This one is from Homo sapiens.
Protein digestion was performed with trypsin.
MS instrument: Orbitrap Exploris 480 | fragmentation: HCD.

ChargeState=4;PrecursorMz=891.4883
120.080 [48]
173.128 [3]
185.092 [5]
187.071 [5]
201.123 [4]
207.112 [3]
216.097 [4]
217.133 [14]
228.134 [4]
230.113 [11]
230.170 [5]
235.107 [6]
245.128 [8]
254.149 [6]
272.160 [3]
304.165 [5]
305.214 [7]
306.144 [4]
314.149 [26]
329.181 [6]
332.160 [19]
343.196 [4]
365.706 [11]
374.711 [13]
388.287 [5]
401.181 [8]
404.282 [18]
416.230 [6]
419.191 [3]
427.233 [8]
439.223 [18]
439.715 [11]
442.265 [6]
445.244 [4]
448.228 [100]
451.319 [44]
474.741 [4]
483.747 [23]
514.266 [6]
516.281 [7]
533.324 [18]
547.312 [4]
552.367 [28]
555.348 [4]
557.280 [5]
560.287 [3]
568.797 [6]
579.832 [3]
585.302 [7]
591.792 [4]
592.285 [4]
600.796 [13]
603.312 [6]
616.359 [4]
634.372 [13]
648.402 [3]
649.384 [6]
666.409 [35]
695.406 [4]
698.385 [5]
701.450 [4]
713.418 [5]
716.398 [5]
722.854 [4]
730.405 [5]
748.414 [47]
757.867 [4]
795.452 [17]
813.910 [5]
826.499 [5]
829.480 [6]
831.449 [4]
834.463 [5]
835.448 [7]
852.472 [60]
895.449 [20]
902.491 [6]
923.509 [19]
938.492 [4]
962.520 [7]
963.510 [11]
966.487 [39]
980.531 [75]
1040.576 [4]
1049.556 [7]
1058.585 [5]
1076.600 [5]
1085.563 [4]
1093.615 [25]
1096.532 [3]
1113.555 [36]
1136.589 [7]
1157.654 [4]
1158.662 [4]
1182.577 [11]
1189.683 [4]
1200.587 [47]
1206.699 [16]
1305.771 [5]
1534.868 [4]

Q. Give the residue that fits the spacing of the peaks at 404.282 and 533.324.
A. The spacing comes out at 129.042. That corresponds to glutamate (E), residue mass 129.043.

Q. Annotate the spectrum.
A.
- y7, 980.53
- y5, 852.47
- Imm-F, 120.08
- b4, 748.41
- b8, 1200.59
- y1, 451.32
- b6, 966.49
- b7, 1113.56
- y3, 666.41
- y2, 552.37
- FSP-H2O internal, 314.15
- y8, 1093.62
- b5, 895.45
- y6, 923.51
- FSP internal, 332.16
- b1, 404.28
- b2, 533.32
- y4, 795.45
- y9, 1206.70
- PF-CO internal, 217.13
- b3, 634.37
- TQ internal, 230.11
- y7-NH3, 963.51
- b8-H2O, 1182.58
- PF internal, 245.13
- b8-CH4SO, 1136.59
- PFSIA internal, 516.28
- y7-H2O, 962.52
- y5-NH3, 835.45
- intact tag, 305.21
- b7-CH4SO, 1049.56
- FS internal, 235.11
- b6-CH4SO, 902.49
- TQV internal, 329.18
- LTQV internal, 442.27
- PFSIAS internal, 603.31
- SIA-H2O internal, 254.15
- y3-NH3, 649.38
- y5-H2O, 834.46
- b4-H2O, 730.41
- GE internal, 187.07
- SP internal, 185.09
- y10, 1305.77
- TN internal, 216.10
- a6, 938.49
- LTQ internal, 343.20
- QV internal, 228.13
- a7, 1085.56
- SI internal, 201.12
- PFSI internal, 445.24
- y8(2+), 547.31
- AFS internal, 306.14
- y12, 1534.87
- b5-CH4SO, 831.45
- b3-H2O, 616.36
- SPFS internal, 419.19
- y3-H2O, 648.40
- FS-CO internal, 207.11
- SI-CO internal, 173.13
- SIA internal, 272.16
- b7-NH3, 1096.53

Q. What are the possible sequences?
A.
1) [+304.2071]-VETNM[+15.9949]AFSPFSIASLLTQVLLGAGENTK[+304.2071] (99%)

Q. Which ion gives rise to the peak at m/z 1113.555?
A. The peak at m/z 1113.555 is b7: the first 7 residues (VETNMAF), charge 1+.

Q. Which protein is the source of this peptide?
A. Plasma protease C1 inhibitor (SERPING1, P05155), residues 163 to 190.

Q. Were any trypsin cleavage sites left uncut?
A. Missed sites: 0.

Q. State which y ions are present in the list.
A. y1, y2, y3, y4, y5, y6, y7, y8, y9, y10 and y12.